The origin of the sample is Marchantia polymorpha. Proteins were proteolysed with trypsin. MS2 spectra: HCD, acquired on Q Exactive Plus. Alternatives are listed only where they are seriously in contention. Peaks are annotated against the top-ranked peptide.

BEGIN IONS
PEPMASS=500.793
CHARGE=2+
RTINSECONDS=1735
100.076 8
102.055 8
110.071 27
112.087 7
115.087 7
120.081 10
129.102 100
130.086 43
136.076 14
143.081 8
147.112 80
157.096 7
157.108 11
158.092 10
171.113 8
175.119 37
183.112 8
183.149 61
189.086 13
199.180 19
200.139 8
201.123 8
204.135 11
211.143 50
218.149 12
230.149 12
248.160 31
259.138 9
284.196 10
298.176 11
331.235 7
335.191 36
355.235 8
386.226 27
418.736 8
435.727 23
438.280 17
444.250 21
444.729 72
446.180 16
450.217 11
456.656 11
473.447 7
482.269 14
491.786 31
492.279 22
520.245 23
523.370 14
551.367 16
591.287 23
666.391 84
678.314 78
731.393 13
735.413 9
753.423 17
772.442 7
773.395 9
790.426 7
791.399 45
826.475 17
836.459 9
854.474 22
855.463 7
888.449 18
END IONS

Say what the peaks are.
147.112 y1 +K; 248.160 y2 +T; 335.191 y3 +S; 450.217 y4 +D; 731.393 y7 +PAI; 438.280 b4; 551.367 b5 +I; 666.391 b6 +D; 753.423 b7 +S; 854.474 b8 +T; 129.102 y1-H2O; 130.086 y1-NH3; 230.149 y2-H2O; 735.413 b7-H2O; 836.459 b8-H2O; 418.736 b8-H2O^2; 523.370 a5; 826.475 a8; 491.786 precursor-H2O^2; 492.279 precursor-NH3^2; 112.087 immonium R-NH3

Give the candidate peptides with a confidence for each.
RLPAIDSTK (prob. 0.99)

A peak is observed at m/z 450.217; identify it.
You are looking at y4 at m/z 450.217, which corresponds to the last 4 residues (DSTK), charge 1+.

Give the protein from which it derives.
COP9 signalosome complex subunit 6 (AXG93_1774s1460, A0A176W4C4), residues 239 to 247.

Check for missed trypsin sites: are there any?
Yes: after R1 (1 in all).